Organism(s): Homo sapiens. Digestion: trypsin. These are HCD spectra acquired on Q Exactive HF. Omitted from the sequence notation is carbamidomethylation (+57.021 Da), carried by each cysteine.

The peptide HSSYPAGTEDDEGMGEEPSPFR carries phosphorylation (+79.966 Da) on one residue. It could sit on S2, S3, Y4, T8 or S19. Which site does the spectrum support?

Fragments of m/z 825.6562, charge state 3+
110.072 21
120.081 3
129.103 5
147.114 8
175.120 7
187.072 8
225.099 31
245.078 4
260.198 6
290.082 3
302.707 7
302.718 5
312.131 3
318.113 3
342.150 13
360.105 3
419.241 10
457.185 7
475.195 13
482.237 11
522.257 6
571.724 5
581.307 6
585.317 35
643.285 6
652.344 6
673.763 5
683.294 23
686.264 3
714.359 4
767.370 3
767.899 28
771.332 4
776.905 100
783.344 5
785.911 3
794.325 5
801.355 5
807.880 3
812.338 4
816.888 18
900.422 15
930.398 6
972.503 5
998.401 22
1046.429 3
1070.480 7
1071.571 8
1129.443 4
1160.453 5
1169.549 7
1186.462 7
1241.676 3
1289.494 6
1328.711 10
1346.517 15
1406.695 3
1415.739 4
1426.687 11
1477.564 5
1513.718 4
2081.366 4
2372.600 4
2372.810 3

Result: site S19, HSSYPAGTEDDEGMGEEPS(ph)PFR. S19, not T8, is consistent with y5 at 683.294, y8 at 998.401 and b13 at 1346.517. y5 at 683.294, y8 at 998.401 and b13 at 1346.517 will fit S19 but will not fit Y4. ion(s): y5 at 683.294, y8 at 998.401 and b13 at 1346.517 | fits: S19 | does not fit: S3.

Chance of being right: 99%
Assignments: 175.12 (y1); 419.24 (y3); 683.29 (y5); 342.15 (y5++); 812.34 (y6); 998.40 (y8); 1129.44 (y9); 1186.46 (y10); 225.10 (b2); 312.13 (b3); 475.20 (b4); 643.29 (b6); 801.36 (b8); 930.40 (b9); 1160.45 (b11); 1289.49 (b12); 1346.52 (b13); 673.76 (b13++); 1477.56 (b14); 585.32 (y5-H3PO4); 714.36 (y6-H3PO4); 794.33 (y6-H2O); 900.42 (y8-H3PO4); 457.19 (b4-H2O); 783.34 (b8-H2O); 571.72 (b11-H2O++); 187.07 (internal EG); 245.08 (internal ED); 318.11 (internal EGM); 360.11 (internal EDD); 110.07 (Imm-H); 120.08 (Imm-F)